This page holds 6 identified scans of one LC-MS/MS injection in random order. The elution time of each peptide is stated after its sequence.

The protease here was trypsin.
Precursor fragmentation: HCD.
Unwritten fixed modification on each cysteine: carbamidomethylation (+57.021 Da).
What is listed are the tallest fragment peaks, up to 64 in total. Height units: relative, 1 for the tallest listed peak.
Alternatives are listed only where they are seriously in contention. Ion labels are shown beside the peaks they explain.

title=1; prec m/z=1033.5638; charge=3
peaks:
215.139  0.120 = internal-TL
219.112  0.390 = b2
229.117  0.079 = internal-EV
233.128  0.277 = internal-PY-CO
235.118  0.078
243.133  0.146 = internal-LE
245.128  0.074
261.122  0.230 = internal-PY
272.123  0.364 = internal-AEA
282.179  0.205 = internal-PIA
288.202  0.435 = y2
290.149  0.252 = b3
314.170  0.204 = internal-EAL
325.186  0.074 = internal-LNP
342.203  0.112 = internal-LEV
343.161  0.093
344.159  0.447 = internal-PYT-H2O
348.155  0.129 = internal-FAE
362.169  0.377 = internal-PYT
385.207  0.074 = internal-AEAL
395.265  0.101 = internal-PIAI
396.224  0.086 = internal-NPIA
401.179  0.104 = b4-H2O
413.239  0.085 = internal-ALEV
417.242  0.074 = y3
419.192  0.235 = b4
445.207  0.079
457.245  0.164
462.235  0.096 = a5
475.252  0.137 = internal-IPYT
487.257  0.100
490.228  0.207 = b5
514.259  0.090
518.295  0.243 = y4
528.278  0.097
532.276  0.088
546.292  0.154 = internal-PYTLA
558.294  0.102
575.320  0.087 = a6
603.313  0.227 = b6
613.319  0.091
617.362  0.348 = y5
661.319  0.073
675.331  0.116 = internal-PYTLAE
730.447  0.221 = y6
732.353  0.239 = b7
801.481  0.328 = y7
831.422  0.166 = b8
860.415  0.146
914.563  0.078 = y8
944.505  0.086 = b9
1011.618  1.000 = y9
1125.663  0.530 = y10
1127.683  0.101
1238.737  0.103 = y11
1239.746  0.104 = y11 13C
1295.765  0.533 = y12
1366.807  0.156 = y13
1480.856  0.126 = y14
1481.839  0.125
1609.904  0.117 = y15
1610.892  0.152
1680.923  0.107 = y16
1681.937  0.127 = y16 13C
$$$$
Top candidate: AFAEALEVIPYTLAENAGLNPIAIVTELR - high
Eluted at 76.3 min

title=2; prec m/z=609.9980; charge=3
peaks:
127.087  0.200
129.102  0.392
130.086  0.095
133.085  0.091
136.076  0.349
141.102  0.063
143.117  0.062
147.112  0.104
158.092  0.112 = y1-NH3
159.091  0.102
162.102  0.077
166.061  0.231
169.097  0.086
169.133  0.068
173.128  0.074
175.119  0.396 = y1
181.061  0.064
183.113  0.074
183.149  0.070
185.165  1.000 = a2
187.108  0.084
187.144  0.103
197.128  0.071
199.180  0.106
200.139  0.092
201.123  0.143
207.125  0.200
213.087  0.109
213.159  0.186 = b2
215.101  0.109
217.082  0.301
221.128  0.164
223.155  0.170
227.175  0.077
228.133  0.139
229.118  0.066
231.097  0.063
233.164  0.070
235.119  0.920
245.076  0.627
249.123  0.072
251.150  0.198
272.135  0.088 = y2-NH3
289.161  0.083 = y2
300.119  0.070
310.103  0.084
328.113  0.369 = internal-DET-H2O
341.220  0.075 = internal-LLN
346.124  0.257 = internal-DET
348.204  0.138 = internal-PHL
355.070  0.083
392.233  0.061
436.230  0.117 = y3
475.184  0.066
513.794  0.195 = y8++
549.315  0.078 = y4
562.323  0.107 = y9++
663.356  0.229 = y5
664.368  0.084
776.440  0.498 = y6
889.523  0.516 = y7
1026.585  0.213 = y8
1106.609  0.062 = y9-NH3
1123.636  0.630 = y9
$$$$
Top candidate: IVDETFPHLLNIFNR - high
Eluted at 64.8 min

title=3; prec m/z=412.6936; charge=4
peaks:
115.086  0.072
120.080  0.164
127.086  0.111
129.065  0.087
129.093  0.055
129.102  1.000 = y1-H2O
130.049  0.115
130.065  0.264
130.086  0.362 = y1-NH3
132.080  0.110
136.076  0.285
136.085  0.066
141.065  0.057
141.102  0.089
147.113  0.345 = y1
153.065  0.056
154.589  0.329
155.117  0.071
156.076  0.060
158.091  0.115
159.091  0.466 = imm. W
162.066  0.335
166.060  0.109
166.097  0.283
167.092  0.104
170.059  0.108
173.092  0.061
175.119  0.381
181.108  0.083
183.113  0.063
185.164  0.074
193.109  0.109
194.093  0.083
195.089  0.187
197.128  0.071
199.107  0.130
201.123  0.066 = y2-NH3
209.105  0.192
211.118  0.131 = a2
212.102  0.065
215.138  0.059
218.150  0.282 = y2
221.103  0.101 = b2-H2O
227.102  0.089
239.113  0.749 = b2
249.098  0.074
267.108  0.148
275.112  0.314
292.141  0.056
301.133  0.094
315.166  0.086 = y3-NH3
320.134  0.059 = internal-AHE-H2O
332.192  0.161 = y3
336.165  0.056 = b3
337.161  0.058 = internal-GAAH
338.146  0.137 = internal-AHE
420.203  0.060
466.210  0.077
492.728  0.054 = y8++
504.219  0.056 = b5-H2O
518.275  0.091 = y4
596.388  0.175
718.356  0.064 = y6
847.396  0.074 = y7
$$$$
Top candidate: HTPEGAAHEAEWNAK - high
Eluted at 14.0 min

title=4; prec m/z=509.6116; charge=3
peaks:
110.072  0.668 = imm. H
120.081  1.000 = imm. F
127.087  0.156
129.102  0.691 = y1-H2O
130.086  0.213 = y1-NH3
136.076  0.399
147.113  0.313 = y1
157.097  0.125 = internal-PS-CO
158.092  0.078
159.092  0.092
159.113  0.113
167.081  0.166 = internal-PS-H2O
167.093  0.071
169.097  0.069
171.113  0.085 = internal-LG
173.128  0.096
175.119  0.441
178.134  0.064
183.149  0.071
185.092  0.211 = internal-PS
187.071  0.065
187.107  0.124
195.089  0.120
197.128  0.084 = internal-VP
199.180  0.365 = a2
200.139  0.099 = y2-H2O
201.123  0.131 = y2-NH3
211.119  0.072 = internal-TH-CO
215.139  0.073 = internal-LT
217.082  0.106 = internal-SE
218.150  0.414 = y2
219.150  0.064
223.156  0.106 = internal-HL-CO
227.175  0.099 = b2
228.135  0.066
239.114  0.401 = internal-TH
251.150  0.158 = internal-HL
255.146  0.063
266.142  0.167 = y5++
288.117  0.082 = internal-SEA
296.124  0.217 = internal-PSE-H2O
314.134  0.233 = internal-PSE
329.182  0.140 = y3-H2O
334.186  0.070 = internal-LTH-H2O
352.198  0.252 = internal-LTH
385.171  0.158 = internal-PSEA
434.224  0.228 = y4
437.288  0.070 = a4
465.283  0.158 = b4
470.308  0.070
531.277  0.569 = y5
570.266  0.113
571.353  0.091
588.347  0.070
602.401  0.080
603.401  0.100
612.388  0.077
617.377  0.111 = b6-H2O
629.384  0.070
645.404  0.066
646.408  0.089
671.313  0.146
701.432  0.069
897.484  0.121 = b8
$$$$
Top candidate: LLTHLGFDVPSEAK - high
Eluted at 41.0 min

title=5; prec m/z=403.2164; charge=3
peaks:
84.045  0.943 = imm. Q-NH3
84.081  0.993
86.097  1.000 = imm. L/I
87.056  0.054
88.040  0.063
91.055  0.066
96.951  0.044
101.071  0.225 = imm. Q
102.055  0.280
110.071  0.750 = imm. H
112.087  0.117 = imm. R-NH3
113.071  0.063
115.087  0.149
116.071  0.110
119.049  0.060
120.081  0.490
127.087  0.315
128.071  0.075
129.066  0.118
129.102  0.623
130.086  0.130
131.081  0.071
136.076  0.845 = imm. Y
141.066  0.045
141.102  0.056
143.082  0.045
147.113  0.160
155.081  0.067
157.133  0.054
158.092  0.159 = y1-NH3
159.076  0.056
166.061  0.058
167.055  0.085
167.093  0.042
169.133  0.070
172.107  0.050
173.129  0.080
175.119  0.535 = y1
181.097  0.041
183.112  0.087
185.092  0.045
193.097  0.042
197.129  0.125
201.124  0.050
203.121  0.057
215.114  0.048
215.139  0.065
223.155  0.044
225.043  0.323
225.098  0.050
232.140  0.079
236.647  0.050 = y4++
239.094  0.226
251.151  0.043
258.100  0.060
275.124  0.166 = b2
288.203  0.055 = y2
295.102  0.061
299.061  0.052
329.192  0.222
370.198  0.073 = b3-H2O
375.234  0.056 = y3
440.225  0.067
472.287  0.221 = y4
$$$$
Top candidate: HHIQGYPSIR - high
Eluted at 16.0 min

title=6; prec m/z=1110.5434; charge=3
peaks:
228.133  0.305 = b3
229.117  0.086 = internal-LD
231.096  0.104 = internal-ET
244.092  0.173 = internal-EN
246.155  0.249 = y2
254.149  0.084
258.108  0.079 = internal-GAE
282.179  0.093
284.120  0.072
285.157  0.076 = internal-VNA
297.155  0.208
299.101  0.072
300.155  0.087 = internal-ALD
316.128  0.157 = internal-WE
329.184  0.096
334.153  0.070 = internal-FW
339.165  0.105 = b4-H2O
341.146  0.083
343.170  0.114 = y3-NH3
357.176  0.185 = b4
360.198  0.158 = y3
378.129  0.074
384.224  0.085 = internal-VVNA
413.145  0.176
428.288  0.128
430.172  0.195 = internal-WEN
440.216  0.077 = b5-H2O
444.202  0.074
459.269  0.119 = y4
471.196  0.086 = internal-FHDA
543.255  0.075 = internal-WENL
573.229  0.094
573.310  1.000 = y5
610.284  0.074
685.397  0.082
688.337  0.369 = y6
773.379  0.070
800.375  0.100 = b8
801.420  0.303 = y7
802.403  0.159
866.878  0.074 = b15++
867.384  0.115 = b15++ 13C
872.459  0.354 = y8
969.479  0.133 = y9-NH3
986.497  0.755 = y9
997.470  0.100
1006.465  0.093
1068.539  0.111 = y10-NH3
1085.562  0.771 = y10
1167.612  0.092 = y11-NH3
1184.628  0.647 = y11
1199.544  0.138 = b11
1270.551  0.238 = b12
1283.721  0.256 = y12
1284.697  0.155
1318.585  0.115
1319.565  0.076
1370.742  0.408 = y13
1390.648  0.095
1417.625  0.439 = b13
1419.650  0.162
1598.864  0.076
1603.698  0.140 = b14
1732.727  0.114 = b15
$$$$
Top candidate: VGAETENVFHDAFWENLSVVVNALDNVNAR - high
Eluted at 75.9 min